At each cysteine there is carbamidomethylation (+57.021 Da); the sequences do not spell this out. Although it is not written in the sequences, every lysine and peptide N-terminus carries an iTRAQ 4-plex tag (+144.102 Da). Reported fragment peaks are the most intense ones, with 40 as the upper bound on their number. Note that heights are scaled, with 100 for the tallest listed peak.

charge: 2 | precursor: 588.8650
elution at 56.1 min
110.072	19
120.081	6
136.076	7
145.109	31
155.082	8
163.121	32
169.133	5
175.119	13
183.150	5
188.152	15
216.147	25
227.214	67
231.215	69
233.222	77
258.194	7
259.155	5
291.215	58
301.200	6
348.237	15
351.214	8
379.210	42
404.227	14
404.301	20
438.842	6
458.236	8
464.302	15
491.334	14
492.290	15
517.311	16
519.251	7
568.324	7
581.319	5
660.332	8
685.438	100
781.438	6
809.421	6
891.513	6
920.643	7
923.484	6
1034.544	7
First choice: AYLPPSLK, very high
Chemical formula: C51[13C]6H93N11[15N]2O13
Precursor mass error: -0.3 ppm
Backbone bonds with an ion: 6 of 7
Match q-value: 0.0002
Explained peaks: {"291.215": "y1", "404.301": "y2", "491.334": "y3", "685.438": "y5", "216.147": "b1", "379.210": "b2", "492.290": "b3", "188.152": "a1", "351.214": "a2", "464.302": "a3", "136.076": "immonium Y", "145.109": "cleaved tag"}

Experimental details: The biological source of the sample is Neisseria gonorrhoeae. The study compares the whole-cell proteomes of three extended-spectrum cephalosporin-resistant Neisseria gonorrhoeae clinical isolates with the susceptible reference strain ATCC 49226 to explore resistance mechanisms. All four strains were labelled with iTRAQ 4plex, mixed, and fractionated by high-pH reversed-phase chromatography before low-pH nano-LC-MS/MS. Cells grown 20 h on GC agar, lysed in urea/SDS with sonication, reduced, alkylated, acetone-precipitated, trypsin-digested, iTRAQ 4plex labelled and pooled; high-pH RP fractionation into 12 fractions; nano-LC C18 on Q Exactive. Sample details: material: cells; medium: GC agar; time: 20 h growth; extract: whole-cell lysate, tryptic peptides; itraq channels: reference strain ATCC 49226 (114) and three cephalosporin-resistant clinical isolates (115, 116, 117). For digestion, trypsin was used. Data were collected on Q Exactive.